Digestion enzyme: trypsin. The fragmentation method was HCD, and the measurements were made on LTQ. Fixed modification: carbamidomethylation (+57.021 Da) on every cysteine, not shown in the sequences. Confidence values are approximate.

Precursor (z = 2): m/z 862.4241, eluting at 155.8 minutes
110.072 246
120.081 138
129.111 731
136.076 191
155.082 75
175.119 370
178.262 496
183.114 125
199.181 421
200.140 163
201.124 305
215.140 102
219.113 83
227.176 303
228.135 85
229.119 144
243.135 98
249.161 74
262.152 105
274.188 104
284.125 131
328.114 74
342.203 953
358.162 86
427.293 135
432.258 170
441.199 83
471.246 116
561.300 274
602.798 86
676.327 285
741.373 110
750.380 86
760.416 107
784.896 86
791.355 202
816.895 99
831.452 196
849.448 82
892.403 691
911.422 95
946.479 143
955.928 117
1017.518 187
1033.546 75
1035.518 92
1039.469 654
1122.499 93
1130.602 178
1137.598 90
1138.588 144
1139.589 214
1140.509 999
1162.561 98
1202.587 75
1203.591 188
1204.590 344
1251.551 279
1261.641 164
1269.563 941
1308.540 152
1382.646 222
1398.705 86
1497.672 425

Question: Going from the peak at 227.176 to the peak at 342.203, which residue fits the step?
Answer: gap=115.027; residue=aspartate (D); residue mass=115.027

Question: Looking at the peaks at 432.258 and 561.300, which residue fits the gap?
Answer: The step is 129.042; glutamate (E) has residue mass 129.043 and matches it.

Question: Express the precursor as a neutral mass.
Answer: The m/z less the proton mass (1.00728), all multiplied by 2, is 1722.834 Da.

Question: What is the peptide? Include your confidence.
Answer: LLDIETFTDDEGISR (firm)

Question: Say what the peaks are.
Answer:
120.081 → imm(F)
175.119 → y1
183.114 → internal IS-H2O
199.181 → a2
201.124 → internal IS
215.140 → internal IE-CO
227.176 → b2
229.119 → internal LD
243.135 → internal IE
262.152 → y2
342.203 → b3
358.162 → internal DIE
432.258 → y4
471.246 → internal LDIE
561.300 → y5
676.327 → y6
791.355 → y7
892.403 → y8
1039.469 → y9
1122.499 → y10-H2O
1140.509 → y10
1251.551 → y11-H2O
1269.563 → y11
1382.646 → y12
1497.672 → y13

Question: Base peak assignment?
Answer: At m/z 1140.509: y10, corresponding to the last 10 residues (TFTDDEGISR), charge 1+.

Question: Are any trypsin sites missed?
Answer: No site was missed.